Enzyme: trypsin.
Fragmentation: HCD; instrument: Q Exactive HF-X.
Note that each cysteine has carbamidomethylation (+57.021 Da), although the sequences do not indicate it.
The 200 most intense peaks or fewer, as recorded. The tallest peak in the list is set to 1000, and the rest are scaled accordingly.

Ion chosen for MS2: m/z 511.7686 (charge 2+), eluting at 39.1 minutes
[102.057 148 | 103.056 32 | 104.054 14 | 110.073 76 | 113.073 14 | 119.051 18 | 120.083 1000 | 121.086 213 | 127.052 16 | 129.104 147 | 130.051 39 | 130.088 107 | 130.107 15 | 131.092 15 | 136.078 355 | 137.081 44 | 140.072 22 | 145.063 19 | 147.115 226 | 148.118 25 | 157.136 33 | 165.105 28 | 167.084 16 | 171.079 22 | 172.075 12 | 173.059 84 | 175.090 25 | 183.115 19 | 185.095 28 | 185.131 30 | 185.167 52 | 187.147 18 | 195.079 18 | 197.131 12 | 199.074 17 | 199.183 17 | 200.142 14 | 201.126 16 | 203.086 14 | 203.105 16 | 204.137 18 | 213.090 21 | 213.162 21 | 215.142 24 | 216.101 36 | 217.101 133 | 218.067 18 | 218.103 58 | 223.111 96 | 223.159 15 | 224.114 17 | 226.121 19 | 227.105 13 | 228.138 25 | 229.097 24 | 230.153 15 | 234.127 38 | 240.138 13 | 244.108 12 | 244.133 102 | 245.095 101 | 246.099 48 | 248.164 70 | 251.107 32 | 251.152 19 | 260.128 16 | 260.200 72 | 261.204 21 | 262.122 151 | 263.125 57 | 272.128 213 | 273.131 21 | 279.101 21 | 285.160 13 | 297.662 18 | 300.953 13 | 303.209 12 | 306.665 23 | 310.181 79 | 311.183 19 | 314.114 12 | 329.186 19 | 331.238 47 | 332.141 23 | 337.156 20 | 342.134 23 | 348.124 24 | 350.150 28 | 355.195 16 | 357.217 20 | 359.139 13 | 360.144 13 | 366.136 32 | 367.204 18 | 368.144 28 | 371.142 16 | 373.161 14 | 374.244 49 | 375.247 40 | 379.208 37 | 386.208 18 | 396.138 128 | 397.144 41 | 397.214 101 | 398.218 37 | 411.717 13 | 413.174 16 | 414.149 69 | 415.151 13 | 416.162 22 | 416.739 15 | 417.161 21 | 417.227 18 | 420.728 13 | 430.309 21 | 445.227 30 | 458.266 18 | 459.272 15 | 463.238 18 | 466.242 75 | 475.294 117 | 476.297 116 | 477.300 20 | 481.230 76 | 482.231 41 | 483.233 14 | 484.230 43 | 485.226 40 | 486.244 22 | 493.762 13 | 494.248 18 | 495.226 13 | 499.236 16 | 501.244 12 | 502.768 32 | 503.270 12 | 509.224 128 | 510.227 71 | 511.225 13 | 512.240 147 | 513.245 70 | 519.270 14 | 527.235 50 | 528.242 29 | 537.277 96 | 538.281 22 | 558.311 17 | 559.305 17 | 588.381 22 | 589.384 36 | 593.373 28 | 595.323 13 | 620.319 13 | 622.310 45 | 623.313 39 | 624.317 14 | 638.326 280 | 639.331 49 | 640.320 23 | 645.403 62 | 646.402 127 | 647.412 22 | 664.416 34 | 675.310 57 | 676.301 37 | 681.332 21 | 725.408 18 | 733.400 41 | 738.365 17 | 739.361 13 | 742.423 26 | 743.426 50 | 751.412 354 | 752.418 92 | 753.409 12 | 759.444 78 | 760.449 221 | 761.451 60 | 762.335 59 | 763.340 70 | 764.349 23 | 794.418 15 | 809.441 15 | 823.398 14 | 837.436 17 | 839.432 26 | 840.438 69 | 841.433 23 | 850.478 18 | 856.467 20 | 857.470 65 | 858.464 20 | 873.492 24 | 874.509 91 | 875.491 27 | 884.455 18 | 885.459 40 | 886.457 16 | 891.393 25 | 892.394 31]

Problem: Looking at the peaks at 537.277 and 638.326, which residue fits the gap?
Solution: Gap: 101.049 | Match: threonine (T) | Residue mass: 101.048

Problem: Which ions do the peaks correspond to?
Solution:
- 147.115: y1
- 248.164: y2
- 379.208: y3
- 466.242: y4
- 537.277: y5
- 638.326: y6
- 751.412: y7
- 850.478: y8
- 173.059: b2
- 272.128: b3
- 129.104: y1-H2O
- 130.088: y1-NH3
- 230.153: y2-H2O
- 519.270: y5-H2O
- 620.319: y6-H2O
- 733.400: y7-H2O
- 416.739: y8-H2O 2+
- 417.227: y8-NH3 2+
- 367.204: b4-H2O
- 145.063: a2
- 244.133: a3
- 502.768: precursor-H2O 2+
- 260.128: internal TAS
- 104.054: imm M
- 130.107: y1-H2O iso1
- 131.092: y1-NH3 iso1
- 148.118: y1 iso1
- 273.131: b3 iso1
- 503.270: precursor-H2O 2+ iso1
- 538.281: y5 iso1
- 639.331: y6 iso1
- 752.418: y7 iso1

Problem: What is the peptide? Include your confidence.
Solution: DGVLTASMTK, 0.99
Another precursor seems to contribute: FNNGLTNLK (2+), giving y2 260.200, b2 262.122, y3 374.244, y4 475.294, y5 588.381, y6 645.403, y7 759.444, y8 873.492